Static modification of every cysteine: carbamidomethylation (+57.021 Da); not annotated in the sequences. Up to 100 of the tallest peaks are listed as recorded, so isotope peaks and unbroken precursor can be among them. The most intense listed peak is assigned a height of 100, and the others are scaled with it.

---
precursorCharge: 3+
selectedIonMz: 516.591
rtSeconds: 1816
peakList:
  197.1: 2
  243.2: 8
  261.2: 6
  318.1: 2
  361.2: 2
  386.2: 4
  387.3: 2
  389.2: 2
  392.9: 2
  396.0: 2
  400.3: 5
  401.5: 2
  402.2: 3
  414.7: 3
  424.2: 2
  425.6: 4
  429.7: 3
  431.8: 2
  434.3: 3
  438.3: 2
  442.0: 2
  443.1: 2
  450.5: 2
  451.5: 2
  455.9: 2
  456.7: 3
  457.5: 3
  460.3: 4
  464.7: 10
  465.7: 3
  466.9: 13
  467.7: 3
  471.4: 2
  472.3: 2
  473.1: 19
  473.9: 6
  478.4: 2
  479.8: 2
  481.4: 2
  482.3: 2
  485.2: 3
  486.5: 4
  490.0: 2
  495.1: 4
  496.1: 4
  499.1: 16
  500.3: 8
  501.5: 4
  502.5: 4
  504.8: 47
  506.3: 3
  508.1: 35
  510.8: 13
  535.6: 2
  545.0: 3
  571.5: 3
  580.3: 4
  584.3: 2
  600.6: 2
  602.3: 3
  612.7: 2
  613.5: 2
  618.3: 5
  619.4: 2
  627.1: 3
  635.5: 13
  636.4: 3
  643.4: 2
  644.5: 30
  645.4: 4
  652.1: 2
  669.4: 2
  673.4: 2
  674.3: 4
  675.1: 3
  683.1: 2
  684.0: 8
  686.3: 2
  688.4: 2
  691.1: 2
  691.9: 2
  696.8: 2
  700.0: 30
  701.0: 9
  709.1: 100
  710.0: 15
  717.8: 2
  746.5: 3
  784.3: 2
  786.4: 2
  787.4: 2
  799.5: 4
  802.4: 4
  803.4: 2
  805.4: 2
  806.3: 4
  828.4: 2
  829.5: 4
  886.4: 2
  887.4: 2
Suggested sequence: VGTGASEAEKTGAQEL
Certainty: 0.99
Lower-ranked matches: n/a
PTMs: none; Bonds covered: 8 of 15; Protein: Gelsolin (GSN, P06396); Location: 606-621; Observed mass: 1546.751 Da
Fragment matches: y2 (261.2), y3 (389.2), y4 (460.3), y6 (618.3), y7 (746.5), b5 (386.2), b7 (602.3), b9 (802.4), b13 2+ (580.3), b14 2+ (644.5), b15 2+ (709.1), y2-H2O (243.2), b14-H2O 2+ (635.5), b15-H2O 2+ (700.0), p-H2O 3+ (510.8), y6 iso1 (619.4), b9 iso1 (803.4)

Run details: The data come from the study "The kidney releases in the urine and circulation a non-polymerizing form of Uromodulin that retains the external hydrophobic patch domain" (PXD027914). Species of origin: Homo sapiens. The sample: method: Orbitrap Fusion Lumos, chymotrypsin digest, CID. Cleavage enzyme: chymotrypsin. Fragmented by CID. Fragment tolerance: 0.5 m/z.